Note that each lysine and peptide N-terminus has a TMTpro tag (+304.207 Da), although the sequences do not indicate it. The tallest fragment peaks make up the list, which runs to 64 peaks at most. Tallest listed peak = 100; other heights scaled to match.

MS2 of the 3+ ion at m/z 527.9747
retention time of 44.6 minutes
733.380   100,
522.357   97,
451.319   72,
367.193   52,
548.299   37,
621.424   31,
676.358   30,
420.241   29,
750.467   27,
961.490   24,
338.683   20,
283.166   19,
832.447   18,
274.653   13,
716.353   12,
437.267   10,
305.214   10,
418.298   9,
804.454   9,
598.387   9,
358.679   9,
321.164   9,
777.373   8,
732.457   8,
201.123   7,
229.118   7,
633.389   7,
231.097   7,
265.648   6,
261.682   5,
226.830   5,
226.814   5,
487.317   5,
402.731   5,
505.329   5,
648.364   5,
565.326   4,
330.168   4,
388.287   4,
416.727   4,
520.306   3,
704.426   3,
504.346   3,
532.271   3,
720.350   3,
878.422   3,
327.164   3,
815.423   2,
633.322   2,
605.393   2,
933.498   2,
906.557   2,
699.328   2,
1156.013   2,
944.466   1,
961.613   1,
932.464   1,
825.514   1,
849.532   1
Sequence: DQQGVEVAK
Conf.: near certain, 99%
Elemental formula: C56[13C]14H118N14[15N]4O22
Monoisotopic mass: 1580.9019 Da
Precursor mass error: +0.2 ppm
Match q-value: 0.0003
Protein match: Transcription termination factor Rho (rho, Q6MRL2)
Position in protein: 6-14
Species: Bdellovibrio bacteriovorus
Observed mass: 1580.902 Da
Peaks accounted for: 201.123 = internal VE-28, 229.118 = internal VE, 261.682 = y2(2+), 305.214 = tag ion, 420.241 = b1, 451.319 = y1, 504.346 = y2-18, 505.329 = y2-17, 520.306 = a2, 522.357 = y2, 548.299 = b2, 621.424 = y3, 648.364 = a3, 676.358 = b3, 716.353 = b4-17, 732.457 = y4-18, 733.380 = b4, 750.467 = y4, 804.454 = a5, 815.423 = b5-17, 832.447 = b5, 849.532 = y5, 906.557 = y6, 933.498 = a6, 944.466 = b6-17, 961.490 = b6

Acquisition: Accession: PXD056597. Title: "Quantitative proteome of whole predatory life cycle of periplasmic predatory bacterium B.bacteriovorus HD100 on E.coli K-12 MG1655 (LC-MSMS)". Material from Bdellovibrio bacteriovorus HD100 was analysed. Conditions of this sample: strain: HD100 and K-12 MG1655; material: cell pellet; genotype: wild type; medium: Ca/HEPES buffer. Protein digestion was performed with trypsin. Run on Orbitrap Fusion Lumos.